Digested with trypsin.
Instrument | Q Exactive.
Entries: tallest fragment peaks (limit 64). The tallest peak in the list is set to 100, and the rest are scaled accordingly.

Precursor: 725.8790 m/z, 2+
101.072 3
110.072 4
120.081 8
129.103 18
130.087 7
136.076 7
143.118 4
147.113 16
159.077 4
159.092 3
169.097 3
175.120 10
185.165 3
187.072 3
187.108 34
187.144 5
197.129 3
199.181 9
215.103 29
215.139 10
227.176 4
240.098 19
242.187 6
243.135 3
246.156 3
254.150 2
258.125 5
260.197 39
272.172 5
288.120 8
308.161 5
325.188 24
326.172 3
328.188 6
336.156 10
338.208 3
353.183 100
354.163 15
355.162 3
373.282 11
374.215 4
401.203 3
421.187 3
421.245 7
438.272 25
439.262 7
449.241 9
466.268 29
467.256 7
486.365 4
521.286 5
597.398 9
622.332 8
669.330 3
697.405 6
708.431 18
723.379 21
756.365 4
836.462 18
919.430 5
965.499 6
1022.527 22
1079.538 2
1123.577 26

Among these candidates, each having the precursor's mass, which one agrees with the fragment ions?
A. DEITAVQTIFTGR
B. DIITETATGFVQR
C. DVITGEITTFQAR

Selected: C, DVITGEITTFQAR.

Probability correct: 99%
Identified fragments:
  175.120 y1
  246.156 y2
  374.215 y3
  521.286 y4
  622.332 y5
  723.379 y6
  836.462 y7
  965.499 y8
  1022.527 y9
  1123.577 y10
  215.103 b2
  328.188 b3
  187.108 a2
  159.077 int TG
  187.072 int GE
  187.144 int IT-CO
  197.129 int IT-H2O
  215.139 int IT
  243.135 int EI
  288.120 int TGE
  401.203 int ITGE
  101.072 imm. Q
  120.081 imm. F